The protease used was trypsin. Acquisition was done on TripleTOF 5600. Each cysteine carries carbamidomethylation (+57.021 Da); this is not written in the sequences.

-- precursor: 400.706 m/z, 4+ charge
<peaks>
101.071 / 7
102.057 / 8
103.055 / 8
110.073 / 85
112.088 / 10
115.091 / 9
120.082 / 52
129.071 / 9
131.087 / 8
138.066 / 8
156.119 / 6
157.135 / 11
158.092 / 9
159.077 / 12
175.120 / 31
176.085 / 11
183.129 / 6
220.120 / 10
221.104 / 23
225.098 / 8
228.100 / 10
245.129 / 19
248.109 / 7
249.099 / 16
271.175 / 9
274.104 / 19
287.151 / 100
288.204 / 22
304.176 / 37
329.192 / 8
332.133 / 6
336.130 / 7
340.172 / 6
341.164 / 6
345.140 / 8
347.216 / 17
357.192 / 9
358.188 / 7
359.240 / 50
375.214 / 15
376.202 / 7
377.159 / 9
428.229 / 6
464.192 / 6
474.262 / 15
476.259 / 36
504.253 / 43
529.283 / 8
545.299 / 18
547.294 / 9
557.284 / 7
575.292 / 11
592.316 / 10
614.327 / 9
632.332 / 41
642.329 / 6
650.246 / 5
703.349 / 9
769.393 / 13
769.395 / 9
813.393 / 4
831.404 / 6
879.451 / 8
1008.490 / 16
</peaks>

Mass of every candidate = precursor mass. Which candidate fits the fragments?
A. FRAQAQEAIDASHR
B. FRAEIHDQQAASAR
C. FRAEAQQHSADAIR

C, that is, FRAEAQQHSADAIR.

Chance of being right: 0.99
Marked peaks: immonium Q at 101.07, immonium H at 110.07, immonium F at 120.08, y1-NH3+ at 158.09, int. SA at 159.08, y1+ at 175.12, int. HS at 225.10, y2-NH3+ at 271.18, int. SAD at 274.10, b2-NH3+ at 287.15, y2+ at 288.20, b2+ at 304.18, int. SADA at 345.14, a3+ at 347.22, b3-NH3+ at 358.19, y3+ at 359.24, b3+ at 375.21, y7-H2O++ at 376.20, y4+ at 474.26, a4+ at 476.26, b4+ at 504.25, y5+ at 545.30, a5+ at 547.29, b5-H2O+ at 557.28, b5+ at 575.29, y6-H2O+ at 614.33, y6+ at 632.33, b6+ at 703.35, y7+ at 769.40, b7-H2O+ at 813.39, b7+ at 831.40, y8-H2O+ at 879.45, y9-NH3+ at 1008.49